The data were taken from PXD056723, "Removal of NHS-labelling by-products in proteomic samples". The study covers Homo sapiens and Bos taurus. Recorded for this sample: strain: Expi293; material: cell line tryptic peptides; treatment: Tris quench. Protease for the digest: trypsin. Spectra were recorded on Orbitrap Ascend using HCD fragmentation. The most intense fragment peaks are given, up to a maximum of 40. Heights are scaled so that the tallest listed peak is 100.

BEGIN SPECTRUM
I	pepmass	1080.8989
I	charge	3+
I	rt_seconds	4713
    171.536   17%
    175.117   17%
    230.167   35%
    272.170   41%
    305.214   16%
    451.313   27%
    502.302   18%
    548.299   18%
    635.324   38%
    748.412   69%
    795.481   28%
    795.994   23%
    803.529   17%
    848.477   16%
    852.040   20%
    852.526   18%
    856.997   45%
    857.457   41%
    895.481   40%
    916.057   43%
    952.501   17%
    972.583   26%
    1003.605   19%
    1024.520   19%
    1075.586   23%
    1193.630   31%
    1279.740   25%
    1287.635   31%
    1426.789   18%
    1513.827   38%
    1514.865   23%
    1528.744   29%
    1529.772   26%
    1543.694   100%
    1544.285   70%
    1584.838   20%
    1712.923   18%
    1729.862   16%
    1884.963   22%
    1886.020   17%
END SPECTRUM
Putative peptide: (tmtpro)-GGESIFGQLYGDQASFFEAEK(tmtpro)VPR (high, 90%)
Mods: a TMTpro tag on the N-terminus and a TMTpro tag on K21; Formula: C135[13C]14H224N32[15N]4O44; Calculated monoisotopic mass: 3239.6748 Da; Precursor mass error: +0.0 ppm; Explained intensity: 44%; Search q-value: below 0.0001; Protein's organism: Homo sapiens
Fragment matches: y1 175.117; y2 272.170; tag ion 305.214; b3 548.299; b4 635.324; b5 748.412; y4 803.529; b6 895.481; b7 952.501; y6 1003.605; y15^2+ 1024.520; b9 1193.630; y8 1279.740; y9 1426.789; y10 1513.827; b12 1528.744; y11 1584.838; y12 1712.923; y14 1884.963